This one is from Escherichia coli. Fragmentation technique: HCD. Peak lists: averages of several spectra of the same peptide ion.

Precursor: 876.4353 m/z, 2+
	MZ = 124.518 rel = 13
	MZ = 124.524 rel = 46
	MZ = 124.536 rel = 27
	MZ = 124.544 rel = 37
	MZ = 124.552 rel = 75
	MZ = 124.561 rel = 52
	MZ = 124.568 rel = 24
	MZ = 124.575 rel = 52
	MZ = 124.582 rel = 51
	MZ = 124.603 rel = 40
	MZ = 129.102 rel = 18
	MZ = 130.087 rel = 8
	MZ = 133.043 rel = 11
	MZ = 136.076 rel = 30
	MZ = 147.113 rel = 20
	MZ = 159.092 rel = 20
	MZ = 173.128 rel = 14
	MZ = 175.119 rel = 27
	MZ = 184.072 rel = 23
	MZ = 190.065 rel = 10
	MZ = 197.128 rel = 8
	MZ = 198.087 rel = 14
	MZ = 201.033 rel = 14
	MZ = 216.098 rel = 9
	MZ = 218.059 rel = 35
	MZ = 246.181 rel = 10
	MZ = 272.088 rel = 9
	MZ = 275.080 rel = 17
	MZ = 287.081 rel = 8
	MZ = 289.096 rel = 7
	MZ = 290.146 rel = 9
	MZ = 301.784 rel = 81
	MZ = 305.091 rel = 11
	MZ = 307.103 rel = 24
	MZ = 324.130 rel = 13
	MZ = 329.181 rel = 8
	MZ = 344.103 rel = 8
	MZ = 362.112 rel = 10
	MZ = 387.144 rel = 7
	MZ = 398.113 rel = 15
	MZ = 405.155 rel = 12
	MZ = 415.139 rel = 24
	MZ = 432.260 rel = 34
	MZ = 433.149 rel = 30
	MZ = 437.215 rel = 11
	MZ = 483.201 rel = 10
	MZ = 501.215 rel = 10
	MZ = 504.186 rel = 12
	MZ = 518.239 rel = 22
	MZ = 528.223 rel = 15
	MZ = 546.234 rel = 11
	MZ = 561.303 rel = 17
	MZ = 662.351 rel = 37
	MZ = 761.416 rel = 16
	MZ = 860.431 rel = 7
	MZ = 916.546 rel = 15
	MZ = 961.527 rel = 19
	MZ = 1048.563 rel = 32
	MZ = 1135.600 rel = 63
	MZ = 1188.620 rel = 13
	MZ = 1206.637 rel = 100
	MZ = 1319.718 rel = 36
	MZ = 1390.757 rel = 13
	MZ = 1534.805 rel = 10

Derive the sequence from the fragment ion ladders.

The neutral mass of the precursor (m/z 876.4353, 2+) is 1750.856 Da.

In the y series, reading runs from the C-terminus and begins at water plus a proton (19.018):
y1 147.113: +128.095 = K
y2 246.181: +99.068 = V
y3 432.260: +186.079 = W
y4 561.303: +129.043 = E
y5 662.351: +101.048 = T
y6 761.416: +99.065 = V
y8 961.527: +200.111 = tentatively L/I + S, or T + V, order unknown
y9 1048.563: +87.036 = S
y10 1135.600: +87.037 = S
y11 1206.637: +71.037 = A
y12 1319.718: +113.081 = L/I
y13 1390.757: +71.039 = A
y15 1534.805: +144.048 = tentatively G + S, order unknown
From the final y ion to the whole peptide (MH+): 217.06 = tentatively C + N, order unknown

b-ion series, N-terminus onward, starting at 1.007 (a proton):
b2 218.059: +217.052 = tentatively C + N, order unknown
b3 275.080: +57.021 = G
b4 362.112: +87.032 = S
b5 433.149: +71.037 = A
b6 546.234: +113.085 = L/I

That gives [217.052 Da]GSALASS[200.111 Da]VTEWVK; these steps do not settle the rest. Leu and Ile weigh the same, so both are written L.

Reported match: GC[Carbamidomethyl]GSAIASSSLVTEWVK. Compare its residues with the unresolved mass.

217.052 = GC[Carbamidomethyl] (calculated 217.052)
200.111 = SL (calculated 200.116)
Total: 1750.856 Da calculated, 1750.856 Da from the precursor.

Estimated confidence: secure
Annotation: {"y1-H2O": 129.102, "y1-NH3": 130.087, "immonium C(cam)": 133.043, "y1": 147.113, "immonium W": 159.092, "a2": 190.065, "internal-GSA-H2O": 198.087, "internal-GSA": 216.098, "b2": 218.059, "y2": 246.181, "b3": 275.080, "internal-C[Carbamidomethyl]GS-H2O": 287.081, "internal-C[Carbamidomethyl]GS": 305.091, "internal-GSAI": 329.181, "b4-H2O": 344.103, "b4": 362.112, "a5": 405.155, "b5-H2O": 415.139, "y3": 432.260, "b5": 433.149, "a6": 518.239, "b6-H2O": 528.223, "b6": 546.234, "y4": 561.303, "y5": 662.351, "y6": 761.416, "y8": 961.527, "y9": 1048.563, "y10": 1135.600, "y11-H2O": 1188.620, "y11": 1206.637, "y12": 1319.718, "y13": 1390.757, "y15": 1534.805}